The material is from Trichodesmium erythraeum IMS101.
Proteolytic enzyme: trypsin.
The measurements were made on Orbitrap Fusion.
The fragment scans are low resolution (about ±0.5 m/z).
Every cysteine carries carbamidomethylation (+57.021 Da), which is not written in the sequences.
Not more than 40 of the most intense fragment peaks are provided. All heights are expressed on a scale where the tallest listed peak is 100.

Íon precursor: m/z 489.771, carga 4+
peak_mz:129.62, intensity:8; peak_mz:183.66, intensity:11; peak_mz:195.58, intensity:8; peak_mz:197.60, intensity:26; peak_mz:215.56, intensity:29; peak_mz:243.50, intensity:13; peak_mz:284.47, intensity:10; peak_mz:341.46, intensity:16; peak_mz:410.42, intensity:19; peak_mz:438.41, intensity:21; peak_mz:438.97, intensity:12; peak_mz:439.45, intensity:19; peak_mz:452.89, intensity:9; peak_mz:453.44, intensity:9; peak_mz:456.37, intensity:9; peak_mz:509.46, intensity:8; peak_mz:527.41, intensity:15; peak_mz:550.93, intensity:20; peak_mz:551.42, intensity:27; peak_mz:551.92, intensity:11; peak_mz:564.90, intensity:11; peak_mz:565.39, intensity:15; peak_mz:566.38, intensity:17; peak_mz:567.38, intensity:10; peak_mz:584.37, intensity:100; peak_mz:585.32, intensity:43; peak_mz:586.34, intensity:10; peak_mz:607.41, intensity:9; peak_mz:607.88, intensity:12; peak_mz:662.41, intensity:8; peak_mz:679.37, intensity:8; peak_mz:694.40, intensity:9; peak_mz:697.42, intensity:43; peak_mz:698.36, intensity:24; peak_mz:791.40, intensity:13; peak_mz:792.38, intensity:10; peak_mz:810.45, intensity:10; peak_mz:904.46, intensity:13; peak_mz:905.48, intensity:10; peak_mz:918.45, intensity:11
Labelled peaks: 243.50 b4^2+ or b2 | 284.47 y2 | 341.46 y3 | 527.41 y5 | 564.90 b10-H2O^2+ | 566.38 y6-H2O or y16-H2O^3+ | 584.37 y6 | 585.32 y6 13C | 697.42 y7 | 698.36 y7 13C | 810.45 y8
Best match: EILEAHKDPLIIGGEGHK - 90%
Modified residues: none
Formula: C87H142N24O27
Theoretical neutral mass: 1955.0476 Da
Bond coverage: 6 of 17
From protein: Photosystem I P700 chlorophyll a apoprotein A1 (psaA, Q10VT7)
Location: 323-340
Protein's organism: Trichodesmium erythraeum
Stretches of unproven order: E1-L10, G14-E15, H17-K18